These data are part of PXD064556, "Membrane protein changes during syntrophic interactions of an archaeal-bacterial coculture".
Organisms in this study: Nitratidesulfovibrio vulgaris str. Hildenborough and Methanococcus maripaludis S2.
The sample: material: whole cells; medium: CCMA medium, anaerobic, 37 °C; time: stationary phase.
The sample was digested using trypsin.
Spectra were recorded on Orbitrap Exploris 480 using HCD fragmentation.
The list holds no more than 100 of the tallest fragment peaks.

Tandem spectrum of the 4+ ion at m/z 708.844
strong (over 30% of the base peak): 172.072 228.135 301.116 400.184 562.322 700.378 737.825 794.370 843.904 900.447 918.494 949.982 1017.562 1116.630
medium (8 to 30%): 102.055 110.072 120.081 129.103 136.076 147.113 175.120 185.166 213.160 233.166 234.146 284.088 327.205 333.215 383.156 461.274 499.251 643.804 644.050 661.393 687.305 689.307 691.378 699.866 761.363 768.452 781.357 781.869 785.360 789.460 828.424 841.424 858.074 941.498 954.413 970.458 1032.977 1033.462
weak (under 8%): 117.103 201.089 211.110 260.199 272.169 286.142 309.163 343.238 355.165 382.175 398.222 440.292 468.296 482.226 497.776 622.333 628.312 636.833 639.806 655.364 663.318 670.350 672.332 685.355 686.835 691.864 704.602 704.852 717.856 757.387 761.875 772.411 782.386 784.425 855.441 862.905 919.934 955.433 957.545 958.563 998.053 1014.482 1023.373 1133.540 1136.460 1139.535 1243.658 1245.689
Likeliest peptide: FLHEKIPENYGFSHYEGNSDAHLK (0.90)
Calculated mass: 2831.3303 Da
Explained intensity: 17%
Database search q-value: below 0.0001
Source protein: Secondary thiamine-phosphate synthase enzyme (MMP1130, Q6LY61)
Residues: 64-87
Protein's organism: Methanococcus maripaludis
Identified fragments:
imm. H: 110.072
y1-H2O: 129.103
y22⁴⁺: 643.804
y22⁴⁺ isotope: 644.050
imm. F: 120.081
y8: 841.424
imm. Y: 136.076
y14²⁺: 781.357
imm. E: 102.055
y1: 147.113
a2: 233.166
y22³⁺: 858.074
y9: 970.458
y18²⁺: 1032.977
b6: 768.452
b3: 398.222
y16²⁺: 919.934
parent-NH3⁴⁺ isotope: 704.852
y6: 670.350
b8²⁺: 497.776
y15²⁺: 862.905
y10: 1133.540
y2: 260.199
parent-NH3⁴⁺: 704.602
y4: 468.296
b5: 655.364
Likely co-fragmented peptide: NGEVVEQVTGAVSK, 2+, precursor 708.87. Ions: b2 172.072, y2 234.146, b3 301.116, y3 333.215, b4 400.184, y5 461.274, y6 562.322, y7 661.393, y9 918.494, y10 1017.562, y11 1116.630